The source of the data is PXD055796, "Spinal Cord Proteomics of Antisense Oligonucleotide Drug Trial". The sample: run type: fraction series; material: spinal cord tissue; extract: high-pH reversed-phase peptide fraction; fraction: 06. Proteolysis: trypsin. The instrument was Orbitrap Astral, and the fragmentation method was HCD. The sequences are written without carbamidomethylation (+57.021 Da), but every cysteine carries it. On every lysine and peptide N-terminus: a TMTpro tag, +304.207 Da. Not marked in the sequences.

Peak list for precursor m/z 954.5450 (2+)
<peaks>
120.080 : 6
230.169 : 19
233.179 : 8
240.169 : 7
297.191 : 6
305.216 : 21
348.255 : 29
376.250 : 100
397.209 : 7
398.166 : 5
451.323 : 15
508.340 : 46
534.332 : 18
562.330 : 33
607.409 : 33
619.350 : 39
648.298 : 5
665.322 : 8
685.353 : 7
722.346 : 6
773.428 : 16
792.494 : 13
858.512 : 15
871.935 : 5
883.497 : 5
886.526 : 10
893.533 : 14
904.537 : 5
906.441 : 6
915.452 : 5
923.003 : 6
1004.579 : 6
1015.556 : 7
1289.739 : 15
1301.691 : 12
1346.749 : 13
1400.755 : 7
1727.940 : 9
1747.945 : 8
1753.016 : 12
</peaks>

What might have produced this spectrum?
  AWGPGLETGQVGK - near certain

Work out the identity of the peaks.
b1	376.25
y2	508.34
b3	619.35
y3	607.41
b2	562.33
a1	348.26
whole tag	305.22
a2	534.33
b5	773.43
y1	451.32
y10	1289.74
a6	858.51
y6	893.53
y5	792.49
y11	1346.75
b10	1301.69
b6	886.53
b7	1015.56
internal PGLE	397.21
b11	1400.76
y7-H2O	1004.58

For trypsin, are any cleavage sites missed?
None present.

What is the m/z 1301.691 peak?
m/z 1301.691 is b10: the first 10 residues (AWGPGLETGQ), charge 1+.